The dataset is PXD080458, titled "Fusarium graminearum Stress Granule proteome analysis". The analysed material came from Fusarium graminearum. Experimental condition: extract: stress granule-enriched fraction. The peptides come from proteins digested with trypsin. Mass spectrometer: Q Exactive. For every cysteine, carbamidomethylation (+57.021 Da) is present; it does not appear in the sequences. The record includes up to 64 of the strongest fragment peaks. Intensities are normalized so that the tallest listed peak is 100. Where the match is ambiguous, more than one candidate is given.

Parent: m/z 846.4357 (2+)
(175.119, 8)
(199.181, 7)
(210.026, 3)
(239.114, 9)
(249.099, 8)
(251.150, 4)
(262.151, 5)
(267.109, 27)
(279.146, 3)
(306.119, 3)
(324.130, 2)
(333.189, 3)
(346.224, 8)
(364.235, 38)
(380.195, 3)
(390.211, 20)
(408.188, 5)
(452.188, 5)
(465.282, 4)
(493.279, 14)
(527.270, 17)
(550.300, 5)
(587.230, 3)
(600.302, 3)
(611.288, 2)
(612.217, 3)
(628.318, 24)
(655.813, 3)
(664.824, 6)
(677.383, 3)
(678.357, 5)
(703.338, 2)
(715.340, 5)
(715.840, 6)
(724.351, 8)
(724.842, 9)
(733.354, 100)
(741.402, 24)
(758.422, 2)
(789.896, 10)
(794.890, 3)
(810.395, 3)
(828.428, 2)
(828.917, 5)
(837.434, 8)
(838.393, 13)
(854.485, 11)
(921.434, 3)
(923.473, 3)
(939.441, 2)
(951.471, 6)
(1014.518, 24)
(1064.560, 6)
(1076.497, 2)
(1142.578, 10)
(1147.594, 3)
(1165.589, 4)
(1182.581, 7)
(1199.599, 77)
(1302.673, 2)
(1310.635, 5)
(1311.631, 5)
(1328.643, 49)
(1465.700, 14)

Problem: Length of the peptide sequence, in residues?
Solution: Its length is 15 residues.

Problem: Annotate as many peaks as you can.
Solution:
175.119 y1
199.181 a2
239.114 internal TH
249.099 internal HE-H2O
251.150 internal IH
262.151 y2
267.109 internal HE
306.119 internal HEG-H2O
324.130 internal HEG
333.189 y3
346.224 b3-H2O
364.235 b3
380.195 internal IHE
390.211 y4
452.188 internal HEGQ
465.282 a4
493.279 b4
527.270 y5
550.300 b5
600.302 y11++
611.288 y6-NH3
628.318 y6
655.813 y12-H2O++
664.824 y12++
678.357 b6
724.351 y13-H2O++
724.842 y13-NH3++
733.354 y13++
741.402 y7
789.896 y14++
810.395 a7
837.434 prec-H2O++
838.393 b7
854.485 y8
951.471 b8
1014.518 y9
1064.560 b9
1142.578 y10
1147.594 b10-H2O
1182.581 y11-NH3
1199.599 y11
1302.673 b11
1310.635 y12-H2O
1311.631 y12-H2O isotope
1328.643 y12
1465.700 y13

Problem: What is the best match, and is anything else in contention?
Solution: LIHEGQCILTHGASR
Probability correct: 99%

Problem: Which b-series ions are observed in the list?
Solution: b3, b4, b5, b6, b7, b8, b9 and b11.

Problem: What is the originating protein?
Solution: Translation initiation factor eIF2B subunit alpha (FUG_LOCUS18804, A0A2H3GVL6, Gibberella zeae), residues 141 to 155.